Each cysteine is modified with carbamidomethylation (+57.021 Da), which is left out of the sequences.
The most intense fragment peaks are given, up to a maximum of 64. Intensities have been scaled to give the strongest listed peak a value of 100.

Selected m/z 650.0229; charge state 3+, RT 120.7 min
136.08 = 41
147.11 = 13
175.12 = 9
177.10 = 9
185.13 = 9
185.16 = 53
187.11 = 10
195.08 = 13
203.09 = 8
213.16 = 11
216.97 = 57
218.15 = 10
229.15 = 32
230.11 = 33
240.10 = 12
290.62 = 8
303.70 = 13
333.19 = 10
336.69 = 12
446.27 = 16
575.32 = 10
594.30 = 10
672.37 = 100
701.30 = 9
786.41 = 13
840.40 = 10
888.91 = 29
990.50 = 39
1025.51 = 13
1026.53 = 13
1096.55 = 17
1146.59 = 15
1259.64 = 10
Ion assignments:
175.12  y(1)
185.16  a(2)
187.11  int. VS
213.16  b(2)
333.19  y(3)
336.69  y(6) 2+
446.27  y(4)
575.32  y(5)
672.37  y(6)
786.41  y(7)
990.50  y(9)
1146.59  y(11)
Candidates, best first: {"LVSFIELGVGFNPELTGR": 0.99}
Modified residues: none
Elemental formula: C90H142N22O26
Calculated mass: 1947.0466 Da
Intensity explained: 45%
Bonds covered: 9 of 17
Protein match: ABC transporter ATP-binding protein (rgpDc, O82876)
Residues: 94-111
Species: Streptococcus mutans
Observed mass: 1947.047 Da
Residues the ladder does not order: L1-V2, S3-L7, G8-V9, G10-F11, T16-G17

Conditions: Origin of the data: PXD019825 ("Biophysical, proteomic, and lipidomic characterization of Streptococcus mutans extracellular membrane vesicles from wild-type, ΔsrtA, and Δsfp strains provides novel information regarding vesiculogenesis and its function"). The sample under study is from Streptococcus mutans serotype C. Protein digestion was performed with trypsin. Note that the instrument was Q Exactive HF.